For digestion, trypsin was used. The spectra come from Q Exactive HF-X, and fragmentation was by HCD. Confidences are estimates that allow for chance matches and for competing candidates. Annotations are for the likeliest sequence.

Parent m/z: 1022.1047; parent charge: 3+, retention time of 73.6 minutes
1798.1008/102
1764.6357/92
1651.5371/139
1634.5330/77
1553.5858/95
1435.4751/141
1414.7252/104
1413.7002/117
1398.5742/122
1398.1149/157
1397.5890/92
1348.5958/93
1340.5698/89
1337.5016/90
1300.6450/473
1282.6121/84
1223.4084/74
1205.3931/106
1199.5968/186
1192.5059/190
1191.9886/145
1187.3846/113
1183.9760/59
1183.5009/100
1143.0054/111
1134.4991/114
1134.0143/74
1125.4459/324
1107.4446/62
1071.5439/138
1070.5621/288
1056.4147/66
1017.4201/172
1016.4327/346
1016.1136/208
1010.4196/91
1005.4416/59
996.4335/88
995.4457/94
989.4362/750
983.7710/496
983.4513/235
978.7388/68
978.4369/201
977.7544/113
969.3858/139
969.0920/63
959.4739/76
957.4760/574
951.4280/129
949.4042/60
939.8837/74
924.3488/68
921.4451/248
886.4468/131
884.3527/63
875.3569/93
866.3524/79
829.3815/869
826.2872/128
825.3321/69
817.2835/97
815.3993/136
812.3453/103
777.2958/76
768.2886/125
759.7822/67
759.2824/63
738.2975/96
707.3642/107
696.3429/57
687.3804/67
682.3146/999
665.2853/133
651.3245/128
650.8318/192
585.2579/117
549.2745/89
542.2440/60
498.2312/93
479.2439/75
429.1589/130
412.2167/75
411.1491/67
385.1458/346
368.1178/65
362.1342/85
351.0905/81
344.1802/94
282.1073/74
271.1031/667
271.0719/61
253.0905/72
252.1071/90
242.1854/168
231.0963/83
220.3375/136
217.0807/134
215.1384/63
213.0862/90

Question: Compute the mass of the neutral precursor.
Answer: 3063.292 Da [(m/z − 1.00728) × 3].

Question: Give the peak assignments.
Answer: 271.1031 -> y_2+, 385.1458 -> y_3+, 498.2312 -> y_4+, 585.2579 -> y_5+, 682.3146 -> y_6+, 829.3815 -> y_7+, 957.4760 -> y_8+, 479.2439 -> y_8++, 1070.5621 -> y_9+, 1199.5968 -> y_10+, 1300.6450 -> y_11+, 650.8318 -> y_11++, 1413.7002 -> y_12+, 707.3642 -> y_12++, 815.3993 -> y_14++, 921.4451 -> y_16++, 217.0807 -> b_2+, 738.2975 -> b_6+, 825.3321 -> b_7+, 969.3858 -> b_9+, 1056.4147 -> b_10+, 1223.4084 -> b_11+, 1435.4751 -> b_13+, 1651.5371 -> b_15+, 826.2872 -> b_15++, 1764.6357 -> b_16+, 1191.9886 -> b_21++, 1340.5698 -> b_24++, 1397.5890 -> b_25++, 253.0905 -> y_2-H2O+, 368.1178 -> y_3-NH3+, 665.2853 -> y_6-NH3+, 812.3453 -> y_7-NH3+, 1282.6121 -> y_11-H2O+, 996.4335 -> y_17-NH3++, 362.1342 -> b_3-H2O+, 1125.4459 -> b_11-H3PO4+, 1205.3931 -> b_11-H2O+, 1337.5016 -> b_13-H3PO4+, 1553.5858 -> b_15-H3PO4+, 1634.5330 -> b_15-NH3+, 777.2958 -> b_15-H3PO4++, 817.2835 -> b_15-H2O++, 884.3527 -> b_17-H3PO4++, 924.3488 -> b_17-H2O++, 1005.4416 -> b_19-H3PO4++, 1143.0054 -> b_21-H3PO4++, 1183.5009 -> b_21-NH3++, 1348.5958 -> b_25-H3PO4++, 989.4362 -> p-H3PO4+++, 1016.1136 -> p-H2O+++, 1016.4327 -> p-NH3+++, 213.0862 -> int(PD), 215.1384 -> int(IT), 231.0963 -> int(TE), 242.1854 -> int(LK), 252.1071 -> int(NH), 344.1802 -> int(EIT), 412.2167 -> int(PSIN), 429.1589 -> int(PDSE), 542.2440 -> int(PDSEI), 549.2745 -> int(PSINH)

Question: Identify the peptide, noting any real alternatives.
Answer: {"DTYSDRSGSSS(ph)PDSEITELKFPSINHD": "very likely, 95%"}

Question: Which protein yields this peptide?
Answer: CTP synthase 1 (CTPS1, P17812), residues 565 to 591.